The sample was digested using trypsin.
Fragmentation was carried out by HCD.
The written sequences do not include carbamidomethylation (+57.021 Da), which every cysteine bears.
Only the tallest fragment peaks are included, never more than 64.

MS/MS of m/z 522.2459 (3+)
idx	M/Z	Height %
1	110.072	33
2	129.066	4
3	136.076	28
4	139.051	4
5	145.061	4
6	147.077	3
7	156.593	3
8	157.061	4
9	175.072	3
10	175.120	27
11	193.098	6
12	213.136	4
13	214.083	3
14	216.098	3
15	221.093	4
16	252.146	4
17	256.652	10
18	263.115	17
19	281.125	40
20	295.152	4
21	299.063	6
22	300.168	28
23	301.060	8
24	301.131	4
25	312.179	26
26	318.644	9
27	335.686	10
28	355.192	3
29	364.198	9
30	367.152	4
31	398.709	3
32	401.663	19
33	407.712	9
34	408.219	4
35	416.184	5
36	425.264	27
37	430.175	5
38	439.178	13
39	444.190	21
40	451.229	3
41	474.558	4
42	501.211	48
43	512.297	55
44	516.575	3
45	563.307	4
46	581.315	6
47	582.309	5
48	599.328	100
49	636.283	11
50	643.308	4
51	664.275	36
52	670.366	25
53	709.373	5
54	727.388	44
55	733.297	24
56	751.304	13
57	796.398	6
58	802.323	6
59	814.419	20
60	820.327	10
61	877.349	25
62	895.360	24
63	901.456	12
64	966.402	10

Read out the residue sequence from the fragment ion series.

Precursor: m/z 522.2459; charge: 3+; neutral mass: 1563.716 Da.

y ions read from the C-terminal end; the starting point is water plus a proton (19.018):
y1 175.120: +156.102 = R
y2 312.179: +137.059 = H
y3 425.264: +113.085 = L/I
y4 512.297: +87.033 = S
y5 599.328: +87.031 = S
y6 670.366: +71.038 = A
y7 727.388: +57.022 = G
y8 814.419: +87.031 = S
y9 901.456: +87.037 = S
Spacing between the final y ion and MH+: 663.27 = an unread stretch

Beginning at a proton (1.007), read the b ions from the N-terminus:
b 281.125: +280.118 = an unread stretch
b 444.190: +163.065 = Y
b 501.211: +57.021 = G
b 664.275: +163.064 = Y
b 751.304: +87.029 = S
b 895.360: +144.056 = a gap that could be G + S
b 966.402: +71.042 = A

Combined: (280.118 Da)YGYSSGASSLHR. These steps give only the mass of each gap. L stands for leucine or isoleucine, which have the same mass.

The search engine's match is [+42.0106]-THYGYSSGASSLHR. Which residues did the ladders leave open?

[+42.0106]-TH accounts for the 280.118 gap (calc. 280.117).
Calculated mass 1563.707 Da; observed 1563.716 Da.

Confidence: 0.99
Peak assignments:
y(5) 599.33
y(4) 512.30
b(4) 501.21
y(7) 727.39
b(2) 281.13
b(5) 664.28
H immonium 110.07
y(5)^2+ 300.17
Y immonium 136.08
y(3) 425.26
y(1) 175.12
y(2) 312.18
y(6) 670.37
b(8)-H2O 877.35
b(6)-H2O 733.30
b(8) 895.36
b(3) 444.19
y(8) 814.42
b(2)-H2O 263.12
b(6) 751.30
b(8)-H2O^2+ 439.18
y(9) 901.46
a(5) 636.28
y(6)^2+ 335.69
b(7)-H2O 820.33
b(9) 966.40
y(4)^2+ 256.65
y(8)^2+ 407.71
y(7)^2+ 364.20
y(5)-H2O 581.32
int YG-CO 193.10
y(7)-H2O 709.37
b(6)-H2O^2+ 367.15
y(3)^2+ 213.14
y(13)^3+ 474.56
int YG 221.09
y(2)-NH3 295.15
int GA 129.07
int HY 301.13
int SG 145.06
int SS-H2O 157.06
int SS-CO 147.08
int SS 175.07
int SGA 216.10
y(2)^2+ 156.59
y(8)-H2O^2+ 398.71
y(7)-H2O^2+ 355.19
y(9)^2+ 451.23